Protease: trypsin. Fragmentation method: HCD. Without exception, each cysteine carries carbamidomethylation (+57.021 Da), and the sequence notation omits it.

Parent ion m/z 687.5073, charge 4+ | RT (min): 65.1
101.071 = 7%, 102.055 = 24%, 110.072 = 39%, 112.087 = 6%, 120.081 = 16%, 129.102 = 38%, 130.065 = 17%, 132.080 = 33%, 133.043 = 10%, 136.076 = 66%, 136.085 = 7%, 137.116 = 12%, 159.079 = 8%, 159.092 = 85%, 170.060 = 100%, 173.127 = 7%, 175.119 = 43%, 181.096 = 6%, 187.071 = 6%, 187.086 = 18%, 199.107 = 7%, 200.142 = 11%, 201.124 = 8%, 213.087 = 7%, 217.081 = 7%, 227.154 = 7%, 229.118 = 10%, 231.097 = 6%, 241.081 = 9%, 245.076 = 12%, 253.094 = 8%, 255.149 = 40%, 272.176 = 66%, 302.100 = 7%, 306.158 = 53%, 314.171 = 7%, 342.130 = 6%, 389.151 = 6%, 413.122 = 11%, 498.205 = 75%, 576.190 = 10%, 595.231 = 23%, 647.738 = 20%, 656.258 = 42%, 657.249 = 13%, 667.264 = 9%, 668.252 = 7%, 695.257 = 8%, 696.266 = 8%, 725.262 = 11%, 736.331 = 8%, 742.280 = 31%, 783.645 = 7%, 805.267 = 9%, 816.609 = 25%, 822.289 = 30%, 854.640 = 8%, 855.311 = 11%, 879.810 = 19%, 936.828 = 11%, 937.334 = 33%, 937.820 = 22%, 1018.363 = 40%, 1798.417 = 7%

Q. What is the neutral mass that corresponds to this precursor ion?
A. 2746.000 Da, found by subtracting 1.00728 from the m/z and multiplying the difference by 4.

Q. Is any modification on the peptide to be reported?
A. The answer is no.

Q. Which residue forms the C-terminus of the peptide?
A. Arginine (R).

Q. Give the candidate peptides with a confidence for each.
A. WICDHYNDCGDNSDERDCEMR
Certainty: high
Could also be: none

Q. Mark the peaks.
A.
  102.055 E immonium
  110.072 H immonium
  112.087 R-NH3 immonium
  133.043 C(cam) immonium
  136.076 Y immonium
  159.092 W immonium
  175.119 y1
  217.081 int DE-CO
  245.076 int DE
  253.094 int DH
  272.176 a2
  306.158 y2
  389.151 int ICD
  413.122 int CDH
  498.205 y7++
  576.190 int CDHY
  595.231 y4
  647.738 y10-NH3++
  656.258 y10++
  742.280 y12++
  816.609 y19+++
  822.289 y13++
  879.810 y14++
  936.828 y15++
  1018.363 y16++